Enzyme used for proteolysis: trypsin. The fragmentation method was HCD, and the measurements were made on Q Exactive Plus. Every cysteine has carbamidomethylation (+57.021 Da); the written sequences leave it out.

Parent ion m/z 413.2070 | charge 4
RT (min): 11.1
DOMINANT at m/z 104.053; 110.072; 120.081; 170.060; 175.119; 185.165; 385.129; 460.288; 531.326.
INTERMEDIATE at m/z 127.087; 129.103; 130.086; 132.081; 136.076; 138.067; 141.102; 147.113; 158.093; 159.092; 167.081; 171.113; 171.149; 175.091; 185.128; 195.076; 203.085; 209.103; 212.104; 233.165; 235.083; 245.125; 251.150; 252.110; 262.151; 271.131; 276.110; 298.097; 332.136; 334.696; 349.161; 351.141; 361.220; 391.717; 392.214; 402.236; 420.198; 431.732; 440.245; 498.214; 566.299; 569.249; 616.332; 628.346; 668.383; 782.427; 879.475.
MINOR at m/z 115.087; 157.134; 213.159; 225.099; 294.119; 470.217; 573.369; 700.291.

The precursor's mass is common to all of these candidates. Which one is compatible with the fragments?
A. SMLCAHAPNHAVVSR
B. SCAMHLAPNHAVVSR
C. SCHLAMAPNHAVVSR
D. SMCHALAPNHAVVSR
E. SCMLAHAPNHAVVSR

Option C: SCHLAMAPNHAVVSR. Matched b and y ions per candidate: 12 for A, 12 for B, 15 for C, 12 for D and 12 for E.

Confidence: near certain
Fragment assignments:
- 175.119: y1
- 262.151: y2
- 361.220: y3
- 460.288: y4
- 531.326: y5
- 668.383: y6
- 334.696: y6^2
- 782.427: y7
- 391.717: y7^2
- 879.475: y8
- 440.245: y8^2
- 385.129: b3
- 498.214: b4
- 569.249: b5
- 700.291: b6
- 158.093: y1-NH3
- 245.125: y2-NH3
- 431.732: y8-NH3^2
- 470.217: a4
- 157.134: int. LA-CO
- 171.113: int. AV
- 175.091: int. AM-CO
- 185.128: int. LA
- 203.085: int. AM
- 209.103: int. HA
- 212.104: int. PN
- 251.150: int. HL
- 252.110: int. NH
- 298.097: int. CH
- 349.161: int. PNH
- 420.198: int. APNH
- 104.053: imm. M
- 110.072: imm. H
- 392.214: y7^2 M+1